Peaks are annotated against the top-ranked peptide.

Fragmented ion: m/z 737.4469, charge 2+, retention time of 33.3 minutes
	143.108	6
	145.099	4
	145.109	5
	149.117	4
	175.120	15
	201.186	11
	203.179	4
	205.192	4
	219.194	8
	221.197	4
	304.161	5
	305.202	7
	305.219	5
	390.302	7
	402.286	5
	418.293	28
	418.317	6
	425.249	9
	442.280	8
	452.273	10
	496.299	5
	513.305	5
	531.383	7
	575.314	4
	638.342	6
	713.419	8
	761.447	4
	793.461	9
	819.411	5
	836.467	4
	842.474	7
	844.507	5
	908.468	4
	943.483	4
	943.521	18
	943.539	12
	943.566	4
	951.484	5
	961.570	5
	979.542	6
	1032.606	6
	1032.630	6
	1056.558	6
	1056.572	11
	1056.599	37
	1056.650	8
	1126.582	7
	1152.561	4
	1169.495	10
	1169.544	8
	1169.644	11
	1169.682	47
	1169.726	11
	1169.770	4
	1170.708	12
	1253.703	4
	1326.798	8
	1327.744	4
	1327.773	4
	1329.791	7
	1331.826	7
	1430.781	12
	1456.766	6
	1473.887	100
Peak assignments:
175.120 → y1 +R
442.280 → y4 +PAV
513.305 → y5 +A
713.419 → y7 +TV
842.474 → y8 +E
943.521 → y9 +T
1056.599 → y10 +L
418.293 → b1 +[+304.2054]-L
531.383 → b2 +L
961.570 → b6
1032.630 → b7 +A
425.249 → y4-NH3
844.507 → b5-H2O
943.566 → b6-H2O
390.302 → a1
1473.887 → precursor
Peptide: [+304.2054]-LLTETVAPAVR [0.99]
Elemental formula: C59[13C]7H116N17[15N]O19; Error: -5.2 ppm; Intensity explained: 43%; Bonds covered: 7 of 10; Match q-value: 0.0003; From protein: Extended synaptotagmin 1 (ESYT1, A0ABI7ZPZ3); Taxon: Felis catus; Order not shown by the fragments: T5-V6, P8-V10

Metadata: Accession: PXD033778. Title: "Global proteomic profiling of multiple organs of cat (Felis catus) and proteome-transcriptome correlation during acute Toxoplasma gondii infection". The sample material stems from Felis catus. Protein digestion was performed with trypsin. Mass spectrometer: TripleTOF 5600.